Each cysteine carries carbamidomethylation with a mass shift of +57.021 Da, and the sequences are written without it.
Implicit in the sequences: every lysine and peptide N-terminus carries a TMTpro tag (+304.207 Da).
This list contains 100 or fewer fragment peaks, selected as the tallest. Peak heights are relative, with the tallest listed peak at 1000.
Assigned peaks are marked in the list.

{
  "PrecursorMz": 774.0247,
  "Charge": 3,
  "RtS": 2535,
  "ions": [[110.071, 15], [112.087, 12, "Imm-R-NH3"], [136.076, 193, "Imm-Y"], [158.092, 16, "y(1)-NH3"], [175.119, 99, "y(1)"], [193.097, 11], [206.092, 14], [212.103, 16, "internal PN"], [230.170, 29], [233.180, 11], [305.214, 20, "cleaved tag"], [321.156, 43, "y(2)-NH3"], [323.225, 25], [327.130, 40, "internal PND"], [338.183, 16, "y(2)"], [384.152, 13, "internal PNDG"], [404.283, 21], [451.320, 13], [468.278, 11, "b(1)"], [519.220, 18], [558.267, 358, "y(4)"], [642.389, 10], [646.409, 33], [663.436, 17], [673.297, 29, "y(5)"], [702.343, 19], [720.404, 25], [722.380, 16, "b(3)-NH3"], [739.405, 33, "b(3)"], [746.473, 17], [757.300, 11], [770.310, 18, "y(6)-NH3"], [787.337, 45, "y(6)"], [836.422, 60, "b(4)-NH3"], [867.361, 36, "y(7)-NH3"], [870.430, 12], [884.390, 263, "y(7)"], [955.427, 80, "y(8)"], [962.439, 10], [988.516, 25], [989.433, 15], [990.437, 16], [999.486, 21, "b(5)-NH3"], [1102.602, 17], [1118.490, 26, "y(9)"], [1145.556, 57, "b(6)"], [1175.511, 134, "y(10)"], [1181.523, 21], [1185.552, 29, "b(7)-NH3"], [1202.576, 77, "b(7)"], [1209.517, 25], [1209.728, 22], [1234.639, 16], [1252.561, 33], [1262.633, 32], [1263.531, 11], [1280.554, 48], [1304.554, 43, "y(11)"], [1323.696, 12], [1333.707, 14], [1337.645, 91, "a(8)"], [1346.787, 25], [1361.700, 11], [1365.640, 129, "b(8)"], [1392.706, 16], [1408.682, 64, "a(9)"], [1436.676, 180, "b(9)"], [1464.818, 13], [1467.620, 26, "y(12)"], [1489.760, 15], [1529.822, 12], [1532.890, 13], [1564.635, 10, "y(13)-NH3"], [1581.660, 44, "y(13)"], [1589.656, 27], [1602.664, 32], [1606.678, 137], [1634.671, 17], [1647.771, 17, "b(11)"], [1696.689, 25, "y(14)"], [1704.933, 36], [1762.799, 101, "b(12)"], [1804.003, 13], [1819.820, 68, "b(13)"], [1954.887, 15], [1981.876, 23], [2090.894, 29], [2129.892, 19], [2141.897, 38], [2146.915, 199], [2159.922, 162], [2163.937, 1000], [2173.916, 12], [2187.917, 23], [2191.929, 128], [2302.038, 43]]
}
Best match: YRDNYEGYAPNDGYYR [0.99]
PTMs: only the fixed ones; Elemental formula: C98[13C]7H143N25[15N]2O33; Theoretical neutral mass: 2319.0517 Da; Mass error: +0.2 ppm; Cleavages seen: 15 of 15; Precursor neutral mass: 2319.052 Da; Stretches of unproven order: none

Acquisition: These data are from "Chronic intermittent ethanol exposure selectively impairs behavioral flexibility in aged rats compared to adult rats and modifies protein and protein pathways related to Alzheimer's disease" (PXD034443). The biological source of the sample is Rattus norvegicus. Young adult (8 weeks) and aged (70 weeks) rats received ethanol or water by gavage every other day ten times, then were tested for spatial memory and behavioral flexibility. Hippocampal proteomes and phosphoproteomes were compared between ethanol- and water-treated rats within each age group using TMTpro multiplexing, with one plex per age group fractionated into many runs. Conditions of this sample: material: hippocampus; time: young adult (8 weeks old at start); tmt mix: ethanol gavage and water gavage rats; fraction: 14. Cleaved with trypsin. Spectra from Q Exactive HF.